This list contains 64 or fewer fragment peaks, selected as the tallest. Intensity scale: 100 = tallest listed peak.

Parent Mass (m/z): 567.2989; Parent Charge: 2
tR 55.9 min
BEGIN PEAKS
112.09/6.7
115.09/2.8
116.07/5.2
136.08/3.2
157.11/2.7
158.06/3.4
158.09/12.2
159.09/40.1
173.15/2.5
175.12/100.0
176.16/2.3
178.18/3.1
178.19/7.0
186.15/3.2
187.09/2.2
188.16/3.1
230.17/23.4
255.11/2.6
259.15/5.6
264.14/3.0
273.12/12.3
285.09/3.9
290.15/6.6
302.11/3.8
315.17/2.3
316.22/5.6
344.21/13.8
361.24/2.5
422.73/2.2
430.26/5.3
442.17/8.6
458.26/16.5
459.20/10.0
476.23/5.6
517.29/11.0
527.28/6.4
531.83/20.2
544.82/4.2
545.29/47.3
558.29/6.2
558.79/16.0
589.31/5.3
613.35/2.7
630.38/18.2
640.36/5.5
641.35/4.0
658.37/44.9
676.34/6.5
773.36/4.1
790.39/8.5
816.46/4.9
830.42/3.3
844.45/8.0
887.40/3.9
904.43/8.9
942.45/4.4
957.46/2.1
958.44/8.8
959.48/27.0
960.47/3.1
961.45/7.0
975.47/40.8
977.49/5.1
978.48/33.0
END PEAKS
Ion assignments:
y1+ +R 175.12
y2+ +D 290.15
y3+ +W 476.23
y4+ +L 589.31
y5+ +S 676.34
y6+ +N 790.39
b1+ +[TMT6plex]-N 344.21
b2+ +N 458.26
b3+ +S 545.29
b4+ +L 658.37
b5+ +W 844.45
b6+ +D 959.48
y1-H2O+ 157.11
y1-NH3+ 158.09
y2-NH3+ 273.12
y3-NH3+ 459.20
y6-NH3+ 773.36
b3-H2O+ 527.28
b4-H2O+ 640.36
b4-NH3+ 641.35
b6-NH3+ 942.45
a1+ 316.22
a2+ 430.26
a3+ 517.29
a4+ 630.38
a5+ 816.46
parent-H2O++ 558.29
parent-NH3++ 558.79
int(WD) 302.11
int(NSL) 315.17
imm. R-NH3 112.09
imm. W 159.09
intact tag 230.17
Candidates:
#1 [TMT6plex]-NNSLWDR (very high)
Modifications: a TMT 6/10/11-plex tag on the N-terminus; Error: +0.4 ppm; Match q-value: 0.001; Protein's organism: Homo sapiens; Order not fixed by the main ion series: none

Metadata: Source organism: Homo sapiens. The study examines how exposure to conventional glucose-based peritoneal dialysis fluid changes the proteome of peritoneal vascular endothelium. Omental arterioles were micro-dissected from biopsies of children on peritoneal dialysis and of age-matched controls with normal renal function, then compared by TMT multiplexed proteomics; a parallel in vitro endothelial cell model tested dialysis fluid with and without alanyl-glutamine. For digestion, trypsin was used. The instrument in this experiment was Q Exactive; ions were fragmented by HCD.